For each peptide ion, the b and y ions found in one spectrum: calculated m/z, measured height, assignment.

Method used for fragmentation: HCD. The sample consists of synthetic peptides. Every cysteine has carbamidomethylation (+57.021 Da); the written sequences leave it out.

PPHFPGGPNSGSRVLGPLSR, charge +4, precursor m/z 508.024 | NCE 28
175.12[30] [y1]
236.65[50] [y4^2]
240.12[20] [b4^2]
262.15[20] [y2]
317.16[60] [b6^2]
332.17[60] [b3]
345.67[130] [b7^2]
375.24[30] [y3]
376.89[20] [y11^3]
394.20[70] [b8^2]
447.25[230] [y13^3]
451.22[150] [b9^2]
466.26[20] [y14^3]
472.29[30] [y4]
479.24[300] [b4]
492.80[40] [y9^2]
494.74[30] [b10^2]
517.62[200] [y16^3]
521.31[450] [y10^2]
529.31[90] [y5]
564.83[999] [y11^2]
566.64[20] [y17^3]
621.85[609] [y12^2]
633.31[110] [b6]
642.39[30] [y6]
644.68[50] [y19^3]
670.38[150] [y13^2]
690.34[679] [b7]
698.89[80] [y14^2]
727.40[150] [y15^2]
775.92[90] [y16^2]
779.40[30] [b16^2]
849.46[20] [y17^2]
901.43[40] [b9]

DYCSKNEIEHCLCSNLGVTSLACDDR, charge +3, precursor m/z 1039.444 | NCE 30
175.12[180] [y1]
279.10[110] [b2]
290.15[340] [y2]
405.17[30] [y3]
439.13[150] [b3]
526.16[20] [b4]
565.20[120] [y4]
636.24[310] [y5]
638.77[90] [b10^2]
718.78[170] [b11^2]
749.32[160] [y6]
775.32[90] [b12^2]
784.35[50] [y14^2]
836.36[300] [y7]
855.34[100] [b13^2]
897.34[80] [b7]
937.40[789] [y8]
955.88[220] [b15^2]
989.43[150] [y17^2]
1010.42[100] [b8]
1012.42[230] [b16^2]
1036.47[260] [y9]
1040.93[90] [b17^2]
1090.46[140] [b18^2]
1093.49[999] [y10]
1110.50[30] [y19^2]
1139.47[120] [b9]
1140.99[20] [b19^2]
1206.58[210] [y11]
1232.04[110] [y21^2]
1276.53[90] [b10]
1320.62[100] [y12]
1339.60[90] [y23^2]
1407.65[150] [y13]
1549.64[30] [b12]
1567.68[110] [y14]
1680.77[20] [y15]

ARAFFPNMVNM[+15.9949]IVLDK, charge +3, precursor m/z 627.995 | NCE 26
147.11[160] [y1]
262.14[150] [y2]
345.69[120] [b6^2]
367.71[30] [y6^2]
375.22[260] [y3]
402.71[140] [b7^2]
424.73[90] [y7^2]
468.23[250] [b8^2]
474.29[170] [y4]
517.77[40] [b9^2]
587.38[130] [y5]
593.32[669] [b5]
645.33[160] [y11^2]
648.30[190] [b11^2]
704.85[30] [b12^2]
718.87[30] [y12^2]
734.41[90] [y6]
804.42[899] [b7]
848.45[999] [y7]
935.46[480] [b8]
947.52[330] [y8]
1034.52[110] [b9]
1078.56[90] [y9]

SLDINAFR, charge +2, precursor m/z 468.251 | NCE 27
175.12[50] [y1]
201.12[470] [b2]
316.15[300] [b3]
322.19[50] [y2]
393.22[80] [y3]
424.73[20] [y7^2]
507.27[350] [y4]
620.35[240] [y5]
735.38[999] [y6]

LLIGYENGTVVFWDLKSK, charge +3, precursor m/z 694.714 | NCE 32
147.11[60] [y1]
227.18[999] [b2]
234.14[170] [y2]
340.26[40] [b3]
362.24[130] [y3]
388.72[10] [y6^2]
397.28[10] [b4]
462.25[60] [y7^2]
475.32[180] [y4]
511.79[20] [y8^2]
590.35[230] [y5]
640.36[40] [y11^2]
697.38[120] [y12^2]
761.90[140] [y13^2]
776.43[330] [y6]
843.43[150] [y14^2]
871.94[559] [y15^2]
923.50[440] [y7]
928.48[430] [y16^2]
985.03[50] [y17^2]
1022.57[360] [y8]
1121.64[170] [y9]
1222.68[70] [y10]
1279.70[120] [y11]
1393.75[100] [y12]
1522.79[10] [y13]

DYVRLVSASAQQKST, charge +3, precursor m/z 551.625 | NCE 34
120.07[442] [y1]
207.10[173] [y2]
267.64[192] [b4^2]
279.10[500] [b2]
296.16[96] [y5^2]
324.18[154] [b5^2]
331.68[58] [y6^2]
335.19[596] [y3]
373.71[77] [b6^2]
375.19[77] [y7^2]
378.17[58] [b3]
417.23[135] [b7^2]
452.75[38] [b8^2]
463.25[461] [y4]
496.26[58] [b9^2]
534.27[749] [b4]
560.30[19] [y11^2]
591.31[365] [y5]
647.35[999] [b5]
662.35[365] [y6]
687.89[192] [y13^2]
746.42[826] [b6]
749.38[423] [y7]
767.40[192] [b14^2]
820.42[115] [y8]
833.45[577] [b7]
904.49[615] [b8]
907.45[211] [y9]
991.52[327] [b9]
1062.56[211] [b10]
1190.62[96] [b11]
1318.68[58] [b12]

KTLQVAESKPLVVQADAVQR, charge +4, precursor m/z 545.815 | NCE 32
175.12[130] [y1]
201.63[20] [y3^2]
230.15[30] [b2]
236.15[20] [b4^2]
237.15[10] [y4^2]
294.66[20] [y5^2]
303.18[220] [y2]
321.20[10] [b6^2]
343.23[40] [b3]
394.21[20] [y7^2]
402.25[290] [y3]
471.29[150] [b4]
473.28[589] [y4]
541.81[10] [b10^2]
570.36[340] [b5]
588.31[729] [y5]
598.36[200] [b11^2]
641.40[150] [b6]
647.89[509] [b12^2]
659.35[999] [y6]
662.39[10] [y12^2]
697.42[270] [b13^2]
761.45[70] [b14^2]
787.41[350] [y7]
796.97[10] [b15^2]
805.95[10] [y15^2]
854.49[30] [b16^2]
855.48[30] [y16^2]
857.47[110] [b8]
886.47[50] [y8]
985.57[100] [b9]
1195.68[40] [y11]
1294.77[20] [b12]

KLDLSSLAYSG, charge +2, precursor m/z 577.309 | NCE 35
163.07[999] [y2]
242.19[50] [b2]
326.13[130] [y3]
357.21[60] [b3]
379.23[20] [b7^2]
414.74[30] [b8^2]
470.30[40] [b4]
539.79[10] [b10^2]
557.33[30] [b5]
644.36[100] [b6]
757.45[180] [b7]
828.48[480] [b8]
991.55[120] [b9]

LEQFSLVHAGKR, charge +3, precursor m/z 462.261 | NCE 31
175.12[714] [y1]
216.14[143] [y4^2]
243.13[682] [b2]
284.67[380] [y5^2]
303.21[32] [y2]
334.20[222] [y6^2]
360.24[270] [y3]
371.19[111] [b3]
390.75[206] [y7^2]
431.27[555] [y4]
434.26[729] [y8^2]
507.80[824] [y9^2]
541.79[79] [b10^2]
568.33[999] [y5]
571.83[539] [y10^2]
636.35[602] [y11^2]
667.40[476] [y6]
780.48[143] [y7]
867.52[333] [y8]
1014.58[127] [y9]

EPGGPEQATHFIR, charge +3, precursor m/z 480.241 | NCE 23
175.12[20] [y1]
227.10[40] [b2]
286.67[20] [y4^2]
337.19[30] [y5^2]
341.15[20] [b4]
372.71[80] [y6^2]
435.27[30] [y3]
436.74[110] [y7^2]
501.26[70] [y8^2]
549.79[959] [y9^2]
572.33[30] [y4]
578.30[140] [y10^2]
606.81[999] [y11^2]
673.38[20] [y5]
744.42[30] [y6]
872.47[20] [y7]

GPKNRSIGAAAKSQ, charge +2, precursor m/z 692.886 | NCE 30
147.08[77] [y1]
234.11[230] [y2]
362.20[269] [y3]
433.24[154] [y4]
441.25[38] [b9^2]
476.77[230] [b10^2]
504.28[77] [y5]
512.29[500] [b11^2]
553.32[38] [b5]
576.34[922] [b12^2]
615.85[38] [y12^2]
619.85[999] [b13^2]
632.34[77] [y7]
753.44[115] [b7]
810.46[38] [b8]
881.50[154] [b9]
952.53[269] [b10]
1023.57[615] [b11]
1102.60[38] [y11]
1151.66[192] [b12]

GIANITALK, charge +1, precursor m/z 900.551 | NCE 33
147.11[250] [y1]
171.11[300] [b2]
242.15[330] [b3]
260.20[240] [y2]
331.23[420] [y3]
356.19[659] [b4]
432.28[999] [y4]
469.28[350] [b5]
545.37[250] [y5]
570.32[200] [b6]
641.36[390] [b7]
659.41[210] [y6]
730.45[230] [y7]
754.45[120] [b8]